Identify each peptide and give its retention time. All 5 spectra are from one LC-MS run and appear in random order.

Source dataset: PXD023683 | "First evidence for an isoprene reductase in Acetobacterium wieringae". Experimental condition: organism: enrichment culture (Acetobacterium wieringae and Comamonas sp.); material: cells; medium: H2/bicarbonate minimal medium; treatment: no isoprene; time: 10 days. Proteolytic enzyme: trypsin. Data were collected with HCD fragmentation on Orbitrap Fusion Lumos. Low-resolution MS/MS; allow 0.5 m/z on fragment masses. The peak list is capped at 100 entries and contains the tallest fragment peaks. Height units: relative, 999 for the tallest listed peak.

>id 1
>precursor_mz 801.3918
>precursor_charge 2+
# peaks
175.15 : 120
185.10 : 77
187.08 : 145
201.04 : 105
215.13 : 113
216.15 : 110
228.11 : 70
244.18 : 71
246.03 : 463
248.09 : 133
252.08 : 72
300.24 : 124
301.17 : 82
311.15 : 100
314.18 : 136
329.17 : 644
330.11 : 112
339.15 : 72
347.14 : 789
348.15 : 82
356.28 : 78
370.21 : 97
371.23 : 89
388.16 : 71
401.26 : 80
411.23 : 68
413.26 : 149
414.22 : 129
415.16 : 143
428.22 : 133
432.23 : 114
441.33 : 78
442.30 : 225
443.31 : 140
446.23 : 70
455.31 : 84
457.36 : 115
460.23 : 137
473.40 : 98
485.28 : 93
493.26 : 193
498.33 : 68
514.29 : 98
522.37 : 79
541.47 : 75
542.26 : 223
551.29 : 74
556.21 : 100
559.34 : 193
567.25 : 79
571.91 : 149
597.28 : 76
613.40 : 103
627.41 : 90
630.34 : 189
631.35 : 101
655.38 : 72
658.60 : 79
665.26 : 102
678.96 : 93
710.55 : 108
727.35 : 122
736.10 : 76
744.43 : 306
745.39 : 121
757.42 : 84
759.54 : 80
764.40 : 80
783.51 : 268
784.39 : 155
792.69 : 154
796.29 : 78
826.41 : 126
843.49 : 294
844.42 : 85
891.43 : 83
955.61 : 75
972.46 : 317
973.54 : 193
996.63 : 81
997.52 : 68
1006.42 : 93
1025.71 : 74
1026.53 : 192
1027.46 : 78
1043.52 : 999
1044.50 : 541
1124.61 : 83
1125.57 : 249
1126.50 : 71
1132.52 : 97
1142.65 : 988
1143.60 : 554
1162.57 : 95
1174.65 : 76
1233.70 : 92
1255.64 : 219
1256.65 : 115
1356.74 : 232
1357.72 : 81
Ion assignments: {"y2 +TK": 248.09, "y4 +NM": 493.26, "y6 +NH": 744.43, "y7 +V": 843.49, "y8 +E": 972.46, "y9 +A": 1043.52, "y9^2": 522.37, "y10 +V": 1142.65, "y10^2": 571.91, "y11 +I": 1255.64, "y12 +T": 1356.74, "y12^2": 678.96, "y13^2 +N": 736.10, "b2 +MN": 246.03, "b3 +T": 347.14, "b4 +I": 460.23, "b5 +V": 559.34, "b7 +AE": 759.54, "y6-NH3": 727.35, "y7-NH3": 826.41, "y9-NH3": 1026.53, "y10-H2O": 1124.61, "y10-NH3": 1125.57, "b2-H2O": 228.11, "b3-H2O": 329.17, "b4-H2O": 442.30, "b5-NH3": 542.26, "b6-NH3": 613.40, "a4": 432.23, "y5 or b6": 630.34, "parent-H2O^2": 792.69, "y6 isotope": 745.39, "y7 isotope": 844.42, "y8 isotope": 973.54, "y9-NH3 isotope": 1027.46, "y9 isotope": 1044.50, "y10-NH3 isotope": 1126.50, "y10 isotope": 1143.60, "y11 isotope": 1256.65, "y12 isotope": 1357.72}
Best candidate: MNTIVAEVNHNMTK [99%]
tR = 30.2 min

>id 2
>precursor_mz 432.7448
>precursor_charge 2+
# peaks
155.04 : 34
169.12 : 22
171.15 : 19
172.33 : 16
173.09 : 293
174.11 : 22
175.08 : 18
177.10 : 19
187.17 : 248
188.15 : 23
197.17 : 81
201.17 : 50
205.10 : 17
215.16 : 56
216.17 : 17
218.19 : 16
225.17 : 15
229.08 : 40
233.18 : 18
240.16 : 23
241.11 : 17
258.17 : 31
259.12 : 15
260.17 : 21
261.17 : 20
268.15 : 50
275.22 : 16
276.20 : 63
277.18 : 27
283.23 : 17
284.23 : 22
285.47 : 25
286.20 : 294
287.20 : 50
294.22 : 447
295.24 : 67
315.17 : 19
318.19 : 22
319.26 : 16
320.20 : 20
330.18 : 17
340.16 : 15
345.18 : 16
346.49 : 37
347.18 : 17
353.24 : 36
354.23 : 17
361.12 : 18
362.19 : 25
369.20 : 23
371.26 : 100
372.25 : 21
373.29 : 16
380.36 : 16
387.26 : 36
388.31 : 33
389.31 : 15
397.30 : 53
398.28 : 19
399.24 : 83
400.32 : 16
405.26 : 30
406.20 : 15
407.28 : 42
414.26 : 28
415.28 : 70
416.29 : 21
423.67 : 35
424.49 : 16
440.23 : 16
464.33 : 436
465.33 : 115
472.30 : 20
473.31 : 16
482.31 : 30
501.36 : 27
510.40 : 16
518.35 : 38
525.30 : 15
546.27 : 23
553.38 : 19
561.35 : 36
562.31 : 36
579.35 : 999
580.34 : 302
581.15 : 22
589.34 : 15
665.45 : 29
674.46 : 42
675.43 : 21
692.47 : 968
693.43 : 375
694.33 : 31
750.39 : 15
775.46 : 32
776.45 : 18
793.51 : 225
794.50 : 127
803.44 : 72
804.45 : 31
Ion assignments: {"y2 +FK": 294.22, "y3 +L": 407.28, "y4 +G": 464.33, "y5 +D": 579.35, "y6 +I": 692.47, "y7 +T": 793.51, "b2 +AT": 173.09, "b3 +I": 286.20, "y2-H2O": 276.20, "y5-H2O": 561.35, "y5-NH3": 562.31, "y6-H2O": 674.46, "y7-H2O": 775.46, "b2-H2O": 155.04, "b3-H2O": 268.15, "a3": 258.17, "y4 isotope": 465.33, "y5 isotope": 580.34, "y6 isotope": 693.43, "y7 isotope": 794.50}
Best candidate: ATIDGLFK [99%]
tR = 33.9 min

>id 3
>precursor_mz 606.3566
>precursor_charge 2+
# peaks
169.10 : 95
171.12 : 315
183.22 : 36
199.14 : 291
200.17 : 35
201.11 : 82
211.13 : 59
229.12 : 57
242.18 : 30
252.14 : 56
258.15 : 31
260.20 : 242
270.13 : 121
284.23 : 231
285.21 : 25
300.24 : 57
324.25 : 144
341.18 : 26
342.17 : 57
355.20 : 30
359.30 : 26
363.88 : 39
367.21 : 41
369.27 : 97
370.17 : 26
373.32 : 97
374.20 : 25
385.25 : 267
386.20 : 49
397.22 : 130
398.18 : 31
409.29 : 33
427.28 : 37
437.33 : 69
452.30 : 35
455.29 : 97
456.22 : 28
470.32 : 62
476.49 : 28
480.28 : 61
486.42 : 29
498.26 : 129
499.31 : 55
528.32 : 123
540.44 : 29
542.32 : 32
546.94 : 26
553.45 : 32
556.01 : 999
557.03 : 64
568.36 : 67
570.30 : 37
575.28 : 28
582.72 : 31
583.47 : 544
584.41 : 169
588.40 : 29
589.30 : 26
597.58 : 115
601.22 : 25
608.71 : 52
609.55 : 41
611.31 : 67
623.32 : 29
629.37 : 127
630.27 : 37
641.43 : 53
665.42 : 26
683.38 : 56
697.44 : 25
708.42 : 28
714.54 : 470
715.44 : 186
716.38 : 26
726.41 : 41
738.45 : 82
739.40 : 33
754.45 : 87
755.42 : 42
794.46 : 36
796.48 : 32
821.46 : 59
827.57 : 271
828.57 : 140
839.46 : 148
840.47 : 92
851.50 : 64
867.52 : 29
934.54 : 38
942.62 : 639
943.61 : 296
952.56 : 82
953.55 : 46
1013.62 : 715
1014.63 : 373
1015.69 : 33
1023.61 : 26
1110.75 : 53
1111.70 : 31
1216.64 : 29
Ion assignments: {"y2 +IK": 260.20, "y3 +I": 373.32, "y4 +L": 486.42, "y5 +P": 583.47, "y6 +M": 714.54, "y7 +I": 827.57, "y8 +D": 942.62, "y9 +A": 1013.62, "y10 +P": 1110.75, "y10^2": 556.01, "b2 +TP": 199.14, "b3 +A": 270.13, "b4 +D": 385.25, "b5 +I": 498.26, "b6 +M": 629.37, "b7 +P": 726.41, "b8 +L": 839.46, "b9 +I": 952.56, "y6-NH3": 697.44, "b3-H2O": 252.14, "b4-H2O": 367.21, "b5-H2O": 480.28, "b6-H2O": 611.31, "b7-H2O": 708.42, "b8-H2O": 821.46, "b9-H2O": 934.54, "a2": 171.12, "a5": 470.32, "parent-H2O^2": 597.58, "y3 isotope": 374.20, "b4 isotope": 386.20, "b5 isotope": 499.31, "y5 isotope": 584.41, "b6 isotope": 630.27, "y6 isotope": 715.44, "y7 isotope": 828.57, "b8 isotope": 840.47, "y8 isotope": 943.61, "b9 isotope": 953.55, "y9 isotope": 1014.63, "y10 isotope": 1111.70}
Best candidate: TPADIMPLIIK [99%]
tR = 39.2 min

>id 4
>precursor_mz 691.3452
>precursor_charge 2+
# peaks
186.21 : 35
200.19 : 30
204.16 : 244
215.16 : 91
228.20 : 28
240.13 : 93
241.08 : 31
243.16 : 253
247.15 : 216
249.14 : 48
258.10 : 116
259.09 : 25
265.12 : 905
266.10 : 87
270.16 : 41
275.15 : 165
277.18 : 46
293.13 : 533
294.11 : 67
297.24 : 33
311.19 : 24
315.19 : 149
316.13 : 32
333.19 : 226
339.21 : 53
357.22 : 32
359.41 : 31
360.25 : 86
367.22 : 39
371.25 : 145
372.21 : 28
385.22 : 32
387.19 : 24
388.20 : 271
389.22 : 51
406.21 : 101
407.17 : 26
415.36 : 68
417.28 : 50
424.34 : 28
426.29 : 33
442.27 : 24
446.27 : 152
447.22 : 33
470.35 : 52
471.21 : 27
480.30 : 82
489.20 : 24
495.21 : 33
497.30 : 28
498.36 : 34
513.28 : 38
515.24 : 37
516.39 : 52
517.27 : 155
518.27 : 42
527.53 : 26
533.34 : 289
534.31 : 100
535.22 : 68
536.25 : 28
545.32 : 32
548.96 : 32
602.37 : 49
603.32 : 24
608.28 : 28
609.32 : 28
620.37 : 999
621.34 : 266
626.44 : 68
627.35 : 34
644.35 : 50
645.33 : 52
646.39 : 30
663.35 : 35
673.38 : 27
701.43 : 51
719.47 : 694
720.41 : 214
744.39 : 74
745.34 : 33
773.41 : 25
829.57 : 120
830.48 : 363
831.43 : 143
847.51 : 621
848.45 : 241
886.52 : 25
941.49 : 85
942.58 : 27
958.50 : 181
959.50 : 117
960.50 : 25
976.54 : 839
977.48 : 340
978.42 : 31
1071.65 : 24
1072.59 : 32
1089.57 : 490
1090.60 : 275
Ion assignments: {"y2 +GK": 204.16, "y3 +E": 333.19, "y4 +L": 446.27, "y5 +S": 533.34, "y6 +S": 620.37, "y7 +V": 719.47, "y7^2": 360.25, "y8 +Q": 847.51, "y9 +E": 976.54, "y10 +L": 1089.57, "b2 +EY": 293.13, "b3 +L": 406.21, "b5 +EQ": 663.35, "y2-H2O": 186.21, "y3-H2O": 315.19, "y6-H2O": 602.37, "y7-H2O": 701.43, "y8-H2O": 829.57, "y8-NH3": 830.48, "y9-H2O": 958.50, "y10-H2O": 1071.65, "y10-NH3": 1072.59, "b2-H2O": 275.15, "b3-H2O": 388.20, "b4-H2O": 517.27, "b5-H2O": 645.33, "b6-H2O": 744.39, "a2": 265.12, "b3 isotope": 407.17, "y4 isotope": 447.22, "y5 isotope": 534.31, "y6 isotope": 621.34, "y7 isotope": 720.41, "y8 isotope": 848.45, "y9 isotope": 977.48, "y10 isotope": 1090.60}
Best candidate: EYLEQVSSLEGK [99%]
tR = 31.6 min

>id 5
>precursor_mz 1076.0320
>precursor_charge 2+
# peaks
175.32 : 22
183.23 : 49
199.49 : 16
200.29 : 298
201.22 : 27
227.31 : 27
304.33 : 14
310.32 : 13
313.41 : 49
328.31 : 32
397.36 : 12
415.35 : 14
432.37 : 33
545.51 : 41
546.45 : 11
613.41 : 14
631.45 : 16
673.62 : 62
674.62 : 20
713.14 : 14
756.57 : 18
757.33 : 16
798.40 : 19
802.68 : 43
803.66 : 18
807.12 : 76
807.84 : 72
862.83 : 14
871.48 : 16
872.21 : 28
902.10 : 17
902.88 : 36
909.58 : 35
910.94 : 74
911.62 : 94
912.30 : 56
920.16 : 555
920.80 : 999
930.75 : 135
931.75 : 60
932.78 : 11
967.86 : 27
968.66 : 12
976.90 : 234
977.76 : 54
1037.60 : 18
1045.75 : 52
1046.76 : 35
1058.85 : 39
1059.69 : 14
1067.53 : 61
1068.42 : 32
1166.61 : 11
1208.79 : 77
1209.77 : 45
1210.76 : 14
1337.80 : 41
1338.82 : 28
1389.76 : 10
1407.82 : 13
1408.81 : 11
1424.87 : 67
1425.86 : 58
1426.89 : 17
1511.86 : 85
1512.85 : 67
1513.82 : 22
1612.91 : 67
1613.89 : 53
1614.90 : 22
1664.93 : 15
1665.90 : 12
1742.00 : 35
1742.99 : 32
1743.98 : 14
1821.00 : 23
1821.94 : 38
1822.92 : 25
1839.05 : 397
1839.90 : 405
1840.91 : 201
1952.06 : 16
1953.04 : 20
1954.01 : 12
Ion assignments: {"y1 +R": 175.32, "y2 +E": 304.33, "y3 +Q": 432.37, "y4 +L": 545.51, "y5 +K": 673.62, "y6 +E": 802.68, "y7 +K": 930.75, "y8 +D": 1045.75, "y9 +Y": 1208.79, "y10 +E": 1337.80, "y11 +S": 1424.87, "y12 +S": 1511.86, "y13 +T": 1612.91, "y13^2": 807.12, "y14 +E": 1742.00, "y15 +P": 1839.05, "y15^2": 920.16, "y16^2 +I": 976.90, "b2 +AQ": 200.29, "b3 +I": 313.41, "y15-H2O": 1821.00, "y15-NH3": 1821.94, "b2-NH3": 183.23, "y4 isotope": 546.45, "y5 isotope": 674.62, "y6 isotope": 803.66, "y7 isotope": 931.75, "y8 isotope": 1046.76, "y9 isotope": 1209.77, "y10 isotope": 1338.82, "y11 isotope": 1425.86, "y12 isotope": 1512.85, "y13 isotope": 1613.89, "y14 isotope": 1742.99, "y15-NH3 isotope": 1822.92, "y15 isotope": 1839.90}
Best candidate: AQIPETSSEYDKEKLQER [99%]
tR = 25.7 min